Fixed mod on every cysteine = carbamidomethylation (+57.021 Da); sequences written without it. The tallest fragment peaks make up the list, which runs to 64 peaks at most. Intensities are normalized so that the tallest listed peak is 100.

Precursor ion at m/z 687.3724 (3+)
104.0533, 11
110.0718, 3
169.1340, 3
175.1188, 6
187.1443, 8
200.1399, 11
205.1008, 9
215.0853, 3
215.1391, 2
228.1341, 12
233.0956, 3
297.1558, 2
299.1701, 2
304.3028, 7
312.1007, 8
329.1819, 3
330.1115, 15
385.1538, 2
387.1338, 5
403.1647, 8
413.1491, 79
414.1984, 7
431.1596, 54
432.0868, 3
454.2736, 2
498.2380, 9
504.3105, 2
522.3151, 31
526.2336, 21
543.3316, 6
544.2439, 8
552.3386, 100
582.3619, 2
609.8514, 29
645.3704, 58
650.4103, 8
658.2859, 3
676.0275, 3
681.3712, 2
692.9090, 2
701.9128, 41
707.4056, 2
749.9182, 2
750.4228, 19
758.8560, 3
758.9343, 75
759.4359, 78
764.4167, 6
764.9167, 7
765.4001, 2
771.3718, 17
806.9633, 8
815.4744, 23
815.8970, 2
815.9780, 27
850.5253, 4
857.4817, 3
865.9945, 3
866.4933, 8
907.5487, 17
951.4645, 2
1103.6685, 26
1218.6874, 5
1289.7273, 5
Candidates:
1) [Gln->pyro-Glu]-QSMTLNLADPVGSLKPHLR (secure, 99%)
PTMs: cyclisation to pyroglutamate on the N-terminus
Chemical formula: C90H150N26O27S
Theoretical neutral mass: 2059.0884 Da
Intensity explained: 93%
From protein: Transcription factor Jun (JUN, P05412)
Location: 36-54
Residues whose order the peaks leave open: Q1-M3, P10-V11, S13-L14, P16-L18
Interpreted peaks: 552.3386 y10²⁺, 413.1491 b4-H2O, 759.4359 y14²⁺+i, 758.9343 y14²⁺, 645.3704 y12²⁺, 431.1596 b4, 701.9128 y13²⁺, 522.3151 y4, 609.8514 y11²⁺, 815.9780 y15²⁺+i, 1103.6685 y10, 815.4744 y15²⁺, 526.2336 b5-H2O, 750.4228 y14-NH3²⁺, 907.5487 y8, 771.3718 b7, 330.1115 b3, 228.1341 internal-LN, 200.1399 internal-LN-CO, 104.0533 imm. M, 205.1008 internal-MT-CO, 544.2439 b5, 312.1007 b3-H2O, 187.1443 internal-TL-CO, 806.9633 y15-NH3²⁺, 650.4103 y5, 403.1647 a4, 414.1984 internal-NLAD, 543.3316 y10-H2O²⁺, 175.1188 y1, 1218.6874 y11, 1289.7273 y12, 850.5253 y7, 329.1819 internal-TLN, 233.0956 internal-MT, 215.0853 internal-MT-H2O, 110.0718 imm. H, 857.4817 y16-NH3²⁺, 658.2859 b6, 865.9945 y16²⁺, 582.3619 internal-PVGSLK, 215.1391 internal-TL, 454.2736 y8²⁺, 681.3712 p-H2O³⁺, 299.1701 internal-NLA, 692.9090 y13-H2O²⁺

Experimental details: Sample source (organism): Homo sapiens. Sample conditions: strain: U2OS; material: cells; method: Q Exactive HF; fraction: F6. Digestion protease: trypsin. These are HCD spectra.